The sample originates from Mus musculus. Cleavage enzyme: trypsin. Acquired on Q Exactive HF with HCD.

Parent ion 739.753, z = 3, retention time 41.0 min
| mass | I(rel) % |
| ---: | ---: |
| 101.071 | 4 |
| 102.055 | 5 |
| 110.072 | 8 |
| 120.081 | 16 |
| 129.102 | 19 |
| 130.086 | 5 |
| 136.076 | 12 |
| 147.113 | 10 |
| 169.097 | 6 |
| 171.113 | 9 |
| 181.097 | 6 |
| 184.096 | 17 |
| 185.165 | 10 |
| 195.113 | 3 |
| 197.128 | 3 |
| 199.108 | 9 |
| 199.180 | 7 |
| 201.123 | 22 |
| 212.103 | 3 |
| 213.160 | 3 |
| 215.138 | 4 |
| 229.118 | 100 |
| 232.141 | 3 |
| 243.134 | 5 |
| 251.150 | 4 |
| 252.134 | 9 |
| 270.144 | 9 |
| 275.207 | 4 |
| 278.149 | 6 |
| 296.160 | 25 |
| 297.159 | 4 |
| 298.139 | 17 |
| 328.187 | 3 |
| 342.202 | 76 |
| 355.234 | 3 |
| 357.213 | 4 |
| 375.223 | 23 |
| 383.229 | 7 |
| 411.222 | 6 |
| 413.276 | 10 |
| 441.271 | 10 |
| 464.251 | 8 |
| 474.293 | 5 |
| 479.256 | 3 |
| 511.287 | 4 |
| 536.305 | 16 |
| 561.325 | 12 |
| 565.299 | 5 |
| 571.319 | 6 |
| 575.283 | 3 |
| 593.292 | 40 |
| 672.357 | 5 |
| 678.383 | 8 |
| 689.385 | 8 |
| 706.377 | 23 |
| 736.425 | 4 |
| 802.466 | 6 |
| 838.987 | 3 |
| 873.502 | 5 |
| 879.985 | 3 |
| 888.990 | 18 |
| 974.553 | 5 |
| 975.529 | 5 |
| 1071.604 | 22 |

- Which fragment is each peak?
  y1	147.113
y2	375.223
y3	474.293
y4	561.325
y5	689.385
y6	802.466
y7	873.502
y8	974.553
y9	1071.604
y9 2+	536.305
y16 2+	888.990
b2	229.118
b3	342.202
b4	441.271
b7	736.425
y1-H2O	129.102
y1-NH3	130.086
y2-H2O	357.213
y5-NH3	672.357
y16-H2O 2+	879.985
a2	201.123
a4	413.276
int(PA)	169.097
int(PT-CO)	171.113
int(PT-H2O)	181.097
int(LV-CO)	185.165
int(PP)	195.113
int(VP)	197.128
int(PT)	199.108
int(LV)	213.160
int(EL-CO)	215.138
int(EL)	243.134
int(TPA-H2O)	252.134
int(TPA)	270.144
int(PPT-H2O)	278.149
int(PPT)	296.160
int(PAE)	298.139
int(VK(+100.02))	328.187
int(IPTA)	383.229
int(PAEI)	411.222
int(PPTPA)	464.251
int(PTAIQ)	511.287
int(PPTPAE)	593.292
Q immonium	101.071
E immonium	102.055

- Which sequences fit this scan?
  * VELVPPTPAEIPTAIQSVK(+100.02)K, 0.99

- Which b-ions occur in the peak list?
  b2, b3, b4 and b7.

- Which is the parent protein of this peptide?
  ATP synthase F(0) complex subunit g, mitochondrial (Atp5mg, Q9CPQ8), residues 36 to 55.

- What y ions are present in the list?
  y1, y2, y3, y4, y5, y6, y7, y8, y9 and y16.